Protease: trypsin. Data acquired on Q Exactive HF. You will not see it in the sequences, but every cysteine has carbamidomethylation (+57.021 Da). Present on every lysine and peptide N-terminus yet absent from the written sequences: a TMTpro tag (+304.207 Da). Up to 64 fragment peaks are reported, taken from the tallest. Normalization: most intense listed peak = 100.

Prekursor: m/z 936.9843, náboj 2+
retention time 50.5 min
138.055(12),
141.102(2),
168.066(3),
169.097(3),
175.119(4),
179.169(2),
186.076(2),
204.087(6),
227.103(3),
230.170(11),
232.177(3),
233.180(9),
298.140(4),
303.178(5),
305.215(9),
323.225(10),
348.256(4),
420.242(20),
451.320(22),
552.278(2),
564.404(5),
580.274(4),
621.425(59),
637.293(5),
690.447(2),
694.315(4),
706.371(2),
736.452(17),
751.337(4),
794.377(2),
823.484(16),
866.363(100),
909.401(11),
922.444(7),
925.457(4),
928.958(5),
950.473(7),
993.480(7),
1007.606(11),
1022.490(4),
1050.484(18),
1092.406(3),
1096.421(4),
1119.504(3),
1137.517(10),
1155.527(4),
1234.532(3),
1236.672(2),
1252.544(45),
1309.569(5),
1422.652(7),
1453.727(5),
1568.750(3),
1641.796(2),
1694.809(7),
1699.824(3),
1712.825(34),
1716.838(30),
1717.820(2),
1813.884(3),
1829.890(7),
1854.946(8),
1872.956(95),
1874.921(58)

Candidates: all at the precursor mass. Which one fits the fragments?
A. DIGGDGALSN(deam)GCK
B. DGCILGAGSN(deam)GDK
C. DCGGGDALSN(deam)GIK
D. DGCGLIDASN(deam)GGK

DCGGGDALSN(deam)GIK, option C. A count of matched b and y ions gives 4 for A, 6 for B, 19 for C and 7 for D.

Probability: 99%
Annotation:
- cleaved tag, 305.215
- b1, 420.242
- y1, 451.320
- a2, 552.278
- y2, 564.404
- b2, 580.274
- y3, 621.425
- b3, 637.293
- b4, 694.315
- y4, 736.452
- b5, 751.337
- y5, 823.484
- b6, 866.363
- y7, 1007.606
- a8, 1022.490
- b8, 1050.484
- b9-H2O, 1119.504
- b9, 1137.517
- b10-H2O, 1234.532
- y10, 1236.672
- b10, 1252.544
- b11, 1309.569
- b12, 1422.652
- y12, 1453.727
- precursor, 1872.956